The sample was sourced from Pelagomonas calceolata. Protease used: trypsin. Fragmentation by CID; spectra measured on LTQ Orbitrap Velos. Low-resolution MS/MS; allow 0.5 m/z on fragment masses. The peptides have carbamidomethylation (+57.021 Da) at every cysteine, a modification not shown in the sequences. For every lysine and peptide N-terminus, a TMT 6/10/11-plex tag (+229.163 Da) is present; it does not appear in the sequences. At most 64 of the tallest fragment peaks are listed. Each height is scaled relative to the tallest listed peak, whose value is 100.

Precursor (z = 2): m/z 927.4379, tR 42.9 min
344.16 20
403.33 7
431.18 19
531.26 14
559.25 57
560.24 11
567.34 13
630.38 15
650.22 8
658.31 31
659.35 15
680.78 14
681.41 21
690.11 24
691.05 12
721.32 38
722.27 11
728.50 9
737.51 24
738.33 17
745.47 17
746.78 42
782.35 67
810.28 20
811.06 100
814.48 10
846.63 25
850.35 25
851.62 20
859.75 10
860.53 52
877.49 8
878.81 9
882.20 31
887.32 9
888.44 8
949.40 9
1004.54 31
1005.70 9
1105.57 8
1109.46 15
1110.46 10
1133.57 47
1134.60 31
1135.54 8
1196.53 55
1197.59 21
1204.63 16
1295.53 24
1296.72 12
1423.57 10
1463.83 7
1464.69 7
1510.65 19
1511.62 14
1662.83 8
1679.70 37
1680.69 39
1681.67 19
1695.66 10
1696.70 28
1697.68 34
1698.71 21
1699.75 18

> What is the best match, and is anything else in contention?
NSQVSCVEACVTDR 99%

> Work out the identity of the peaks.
{"b3": 559.25, "y10": 1196.53, "b8": 1133.57, "y13-H2O(2+)": 746.78, "b13 13C": 1680.69, "y6": 721.32, "b13": 1679.70, "b8 13C": 1134.60, "b4": 658.31, "b7": 1004.54, "y7": 850.35, "y11": 1295.53, "y10 13C": 1197.59, "b1": 344.16, "y13": 1510.65, "b2": 431.18, "b5": 745.47, "b9": 1204.63, "b4 13C": 659.35, "y9": 1109.46, "a4": 630.38, "a3": 531.26, "y13 13C": 1511.62, "y11 13C": 1296.72, "b3 13C": 560.24, "y6 13C": 722.27, "y9 13C": 1110.46, "y12": 1423.57, "b5-NH3": 728.50, "b6-H2O": 887.32, "b7 13C": 1005.70, "y8": 949.40, "y5": 650.22, "b13-NH3": 1662.83, "a8": 1105.57, "a6": 877.49, "b11": 1463.83, "a2": 403.33, "b11 13C": 1464.69}

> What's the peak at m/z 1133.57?
m/z 1133.57 is b8: the first 8 residues (NSQVSCVE), charge 1+.

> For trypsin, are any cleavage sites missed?
It has none.